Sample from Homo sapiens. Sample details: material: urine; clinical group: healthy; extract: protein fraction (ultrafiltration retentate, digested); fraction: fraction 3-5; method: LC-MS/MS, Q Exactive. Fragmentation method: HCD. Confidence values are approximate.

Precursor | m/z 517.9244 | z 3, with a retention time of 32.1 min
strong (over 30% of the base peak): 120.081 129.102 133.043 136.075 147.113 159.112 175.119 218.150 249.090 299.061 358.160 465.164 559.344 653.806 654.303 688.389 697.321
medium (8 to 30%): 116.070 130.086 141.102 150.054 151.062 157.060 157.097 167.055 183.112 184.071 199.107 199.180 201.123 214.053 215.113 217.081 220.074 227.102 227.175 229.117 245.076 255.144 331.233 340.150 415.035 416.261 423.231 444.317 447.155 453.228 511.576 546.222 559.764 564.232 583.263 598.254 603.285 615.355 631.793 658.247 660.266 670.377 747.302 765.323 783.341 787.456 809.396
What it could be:
  TM[+15.9949]SEVGGSVEDLIAK (0.99)
PTMs: oxidation on M2
Chemical formula: C64H110N16O26S
Theoretical neutral mass: 1550.7498 Da
Precursor mass error: +1.0 ppm
Order not fixed by the main ion series: T1-M2, S3-E4, G6-S8
Ion assignments:
129.10  y1-H2O
130.09  y1-NH3
147.11  y1
201.12  y2-NH3
218.15  y2
249.09  b2
331.23  y3
340.15  int EDL-H2O
358.16  int EDL
444.32  y4
447.16  b4-H2O
465.16  b4
546.22  b5-H2O
559.34  y5
564.23  b5
660.27  b7-H2O
670.38  y6-H2O
688.39  y6
747.30  b8-H2O
787.46  y7